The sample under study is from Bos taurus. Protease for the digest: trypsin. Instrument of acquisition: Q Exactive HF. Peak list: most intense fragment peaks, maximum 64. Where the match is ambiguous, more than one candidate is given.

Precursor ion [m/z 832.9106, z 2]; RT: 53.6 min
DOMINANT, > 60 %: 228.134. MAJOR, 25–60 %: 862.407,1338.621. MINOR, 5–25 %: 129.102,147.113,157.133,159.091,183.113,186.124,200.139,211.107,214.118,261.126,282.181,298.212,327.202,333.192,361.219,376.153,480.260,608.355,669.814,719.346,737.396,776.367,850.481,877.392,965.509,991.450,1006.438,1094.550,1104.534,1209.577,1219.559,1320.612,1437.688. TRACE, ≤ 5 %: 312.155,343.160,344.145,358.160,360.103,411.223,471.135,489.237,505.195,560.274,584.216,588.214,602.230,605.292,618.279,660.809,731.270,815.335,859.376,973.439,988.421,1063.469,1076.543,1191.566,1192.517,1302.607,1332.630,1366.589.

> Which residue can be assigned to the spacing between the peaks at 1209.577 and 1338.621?
That is a gap of 129.044, so it matches glutamate (E) (residue mass 129.043).

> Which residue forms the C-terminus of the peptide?
Residue: lysine (K).

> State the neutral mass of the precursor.
Using (m/z − 1.00728) × 2, the mass is 1663.807 Da.

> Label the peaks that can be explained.
  147.11 y1
  333.19 y2
  480.26 y3
  608.36 y4
  737.40 y5
  850.48 y6
  965.51 y7
  1094.55 y8
  1209.58 y9
  605.29 y9(2+)
  1338.62 y10
  669.81 y10(2+)
  1437.69 y11
  719.35 y11(2+)
  776.37 y12(2+)
  228.13 b2
  327.20 b3
  815.34 b7
  1332.63 b11
  129.10 y1-H2O
  1076.54 y8-H2O
  1191.57 y9-H2O
  1320.61 y10-H2O
  660.81 y10-H2O(2+)
  211.11 b2-NH3
  200.14 a2
  186.12 internal-NV-CO
  214.12 internal-NV
  343.16 internal-NVE
  344.15 internal-VED
  358.16 internal-EDL
  360.10 internal-DED
  159.09 imm W

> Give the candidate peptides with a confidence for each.
LNVEDEDLEKFWK
Est. probability: 0.99

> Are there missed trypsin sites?
1; cleavage was missed after K10.

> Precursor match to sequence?
By calculation the m/z is 832.9120, which means an error of -1.6 ppm.

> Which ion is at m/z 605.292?
m/z 605.292 is labelled y9(2+), which refers to the last 9 residues (DEDLEKFWK), charge 2+.